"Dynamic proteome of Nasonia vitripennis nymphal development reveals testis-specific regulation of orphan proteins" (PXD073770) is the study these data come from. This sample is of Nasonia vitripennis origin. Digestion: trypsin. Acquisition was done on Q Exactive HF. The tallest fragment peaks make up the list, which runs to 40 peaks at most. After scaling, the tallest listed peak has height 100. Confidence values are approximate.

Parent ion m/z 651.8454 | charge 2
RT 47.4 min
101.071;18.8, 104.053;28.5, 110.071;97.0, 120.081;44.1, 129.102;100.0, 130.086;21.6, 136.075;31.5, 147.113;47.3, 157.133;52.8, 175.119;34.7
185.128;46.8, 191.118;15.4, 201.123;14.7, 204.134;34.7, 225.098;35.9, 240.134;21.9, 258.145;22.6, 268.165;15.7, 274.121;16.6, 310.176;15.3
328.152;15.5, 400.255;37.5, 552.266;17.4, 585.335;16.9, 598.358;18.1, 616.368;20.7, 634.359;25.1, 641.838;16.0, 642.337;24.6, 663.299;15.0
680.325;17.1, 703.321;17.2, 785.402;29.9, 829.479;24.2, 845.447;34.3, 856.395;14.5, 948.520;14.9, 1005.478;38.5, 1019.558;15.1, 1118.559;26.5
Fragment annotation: imm. Q (101.071) | a2 (157.133) | y1 (175.119) | b2 (185.128) | y7 (845.447) | y8 (1005.478) | y9 (1118.559)
Rank 1: AILC[Carbamidomethyl]NDTLVQR (99%)
PTMs: carbamidomethylation on C4
Calculated monoisotopic mass: 1301.6762 Da
Precursor mass error: +0.1 ppm
Matched intensity: 22%
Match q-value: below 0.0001
Organism: Nasonia vitripennis
Observed mass: 1301.676 Da